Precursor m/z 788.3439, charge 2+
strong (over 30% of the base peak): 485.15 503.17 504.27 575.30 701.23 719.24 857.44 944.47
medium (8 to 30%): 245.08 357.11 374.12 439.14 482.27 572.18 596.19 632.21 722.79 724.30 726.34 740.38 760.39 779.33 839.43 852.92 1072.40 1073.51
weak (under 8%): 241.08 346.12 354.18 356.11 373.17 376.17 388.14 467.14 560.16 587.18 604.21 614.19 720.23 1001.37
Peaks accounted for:
y3 +DEL: 376.17
y4 +K: 504.27
y5 +A: 575.30
y7 +GQ: 760.39
y8 +P: 857.44
y9 +S: 944.47
y10 +E: 1073.51
b2 +ED: 245.08
b3 +E: 374.12
b4 +E: 503.17
b5 +E: 632.21
b6 +S: 719.24
b9 +PGQ: 1001.37
b10 +A: 1072.40
b13^2 +KDE: 722.79
y8-18: 839.43
b3-18: 356.11
b4-18: 485.15
b5-18: 614.19
b6-18: 701.23
a3: 346.12
a5: 604.21
prec-18^2: 779.33
int PGQA: 354.18
int KDE: 373.17
int EEE: 388.14
Interpretation: EDEEESPGQAKDEL
Conf.: 90%
PTMs: none
Monoisotopic mass: 1574.6584 Da
Precursor error: +9.4 ppm
Bond coverage: 10 of 13
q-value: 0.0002
Protein match: Calreticulin (Calr, P14211)
Protein positions: 403-416
Protein's organism: Mus musculus
Observed mass: 1574.673 Da
Order taken from the database: E1-D2, G8-Q9, D12-E13

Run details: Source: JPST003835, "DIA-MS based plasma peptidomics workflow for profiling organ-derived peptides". The sample was obtained from Mus musculus. The sample: material: pancreas; extract: endogenous peptide extract. Enzyme: none (no digestion step). Run on timsTOF HT.